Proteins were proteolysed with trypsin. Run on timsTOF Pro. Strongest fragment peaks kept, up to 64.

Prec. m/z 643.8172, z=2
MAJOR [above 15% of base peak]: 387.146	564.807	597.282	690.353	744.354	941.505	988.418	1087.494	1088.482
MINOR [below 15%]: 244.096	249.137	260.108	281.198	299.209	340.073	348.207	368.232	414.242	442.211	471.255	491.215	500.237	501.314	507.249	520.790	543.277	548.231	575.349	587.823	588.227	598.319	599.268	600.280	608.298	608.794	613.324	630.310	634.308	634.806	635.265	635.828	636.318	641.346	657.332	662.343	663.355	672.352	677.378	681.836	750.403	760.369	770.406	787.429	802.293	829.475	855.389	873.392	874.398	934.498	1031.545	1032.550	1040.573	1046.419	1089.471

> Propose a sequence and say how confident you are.
AKVDEFPLC(+71.04)GH
How sure: 99%

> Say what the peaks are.
b3-H2O 281.198
b3 299.209
y3 387.146
b4 414.242
internal-PLC(+71.04)G 442.211
internal-VDEF 491.215
y4 500.237
b5 543.277
y5 597.282
y10++ 608.298
parent-H2O++ 634.806
b6 690.353
y6 744.354
y7-H2O 855.389
y7 873.392
y7 13C 874.398
y8 988.418
y9 1087.494

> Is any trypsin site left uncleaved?
Count: 1. Location: after K2.

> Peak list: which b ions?
b3, b4, b5 and b6.